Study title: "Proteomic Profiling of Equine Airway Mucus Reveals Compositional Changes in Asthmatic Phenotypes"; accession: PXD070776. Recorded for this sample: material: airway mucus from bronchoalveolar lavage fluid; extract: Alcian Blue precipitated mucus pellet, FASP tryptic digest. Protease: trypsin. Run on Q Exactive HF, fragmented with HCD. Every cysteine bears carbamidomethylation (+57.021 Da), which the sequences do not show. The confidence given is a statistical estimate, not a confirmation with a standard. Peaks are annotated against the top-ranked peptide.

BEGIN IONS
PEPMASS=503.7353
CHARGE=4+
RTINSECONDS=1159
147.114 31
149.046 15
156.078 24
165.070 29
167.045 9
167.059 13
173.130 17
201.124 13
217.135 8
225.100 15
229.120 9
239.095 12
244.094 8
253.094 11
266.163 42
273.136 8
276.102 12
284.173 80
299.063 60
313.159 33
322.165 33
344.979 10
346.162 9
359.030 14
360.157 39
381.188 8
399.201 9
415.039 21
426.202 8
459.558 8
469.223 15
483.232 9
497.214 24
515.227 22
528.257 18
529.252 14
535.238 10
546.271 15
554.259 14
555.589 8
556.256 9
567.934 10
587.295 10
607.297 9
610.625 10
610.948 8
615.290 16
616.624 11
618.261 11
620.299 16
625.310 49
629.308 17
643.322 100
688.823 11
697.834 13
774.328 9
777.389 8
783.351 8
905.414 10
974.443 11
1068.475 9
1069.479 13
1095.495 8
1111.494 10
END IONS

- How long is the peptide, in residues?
  Length: 16 residues.

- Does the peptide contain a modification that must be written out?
  The answer is yes: oxidation on M1.

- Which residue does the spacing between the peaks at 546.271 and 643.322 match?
  They sit 97.051 apart, and that matches proline (P) (residue mass 97.053).

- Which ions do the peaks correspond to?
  {"147.114": "y1", "173.130": "int SI-CO", "201.124": "int SI", "225.100": "int HS", "244.094": "int EN", "253.094": "int DH", "266.163": "y2-H2O", "276.102": "b2", "284.173": "y2", "313.159": "y5-H2O 2+", "322.165": "y5 2+", "360.157": "int PFD", "381.188": "y3-H2O", "399.201": "y3", "497.214": "int HPFD", "528.257": "y4-H2O", "529.252": "y8 2+", "535.238": "b9 2+", "546.271": "y4", "554.259": "b5-CH4SO", "618.261": "b5", "620.299": "y10-H2O 2+", "625.310": "y5-H2O", "629.308": "y10 2+", "643.322": "y5", "697.834": "y11 2+", "1069.479": "b9"}

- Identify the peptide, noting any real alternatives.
  M[+15.9949]QENVHSINYHPFDHK [99%]

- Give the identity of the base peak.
  The ion y5 gives the peak at m/z 643.322; it corresponds to the last 5 residues (PFDHK), charge 1+.

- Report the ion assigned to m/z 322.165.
  That peak, m/z 322.165, is y5 2+: the last 5 residues (PFDHK), charge 2+.

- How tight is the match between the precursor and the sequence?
  Theory gives m/z 503.7324; the error is then +5.7 ppm.